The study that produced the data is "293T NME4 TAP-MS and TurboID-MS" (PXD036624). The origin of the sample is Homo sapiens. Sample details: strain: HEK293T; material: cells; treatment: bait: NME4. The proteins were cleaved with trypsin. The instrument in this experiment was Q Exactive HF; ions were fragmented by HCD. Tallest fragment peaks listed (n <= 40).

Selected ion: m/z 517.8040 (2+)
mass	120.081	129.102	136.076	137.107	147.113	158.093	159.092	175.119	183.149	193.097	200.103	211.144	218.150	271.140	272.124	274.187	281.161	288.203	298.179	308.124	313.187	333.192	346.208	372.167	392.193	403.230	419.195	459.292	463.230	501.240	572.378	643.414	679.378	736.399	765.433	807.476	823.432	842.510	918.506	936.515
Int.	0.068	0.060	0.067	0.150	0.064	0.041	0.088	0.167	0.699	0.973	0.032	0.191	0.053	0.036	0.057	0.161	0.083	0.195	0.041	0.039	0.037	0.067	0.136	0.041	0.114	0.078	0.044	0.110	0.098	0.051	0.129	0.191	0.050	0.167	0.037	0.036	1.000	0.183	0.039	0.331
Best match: IPDHLQLAK
Probability correct: 0.98
Modifications: none | Bonds covered: 5 of 8 | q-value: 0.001 | Source protein: Cell adhesion molecule-related/down-regulated by oncogenes (CDON, Q4KMG0) | Protein positions: 1220-1228 | Species: Homo sapiens | Stretches of unproven order: I1-P2, D3-H4, Q6-L7
Fragment annotation:
129.102  y1-H2O
147.113  y1
183.149  a2
211.144  b2
218.150  y2
298.179  a3
313.187  internal-QLA
459.292  y4
463.230  b4
572.378  y5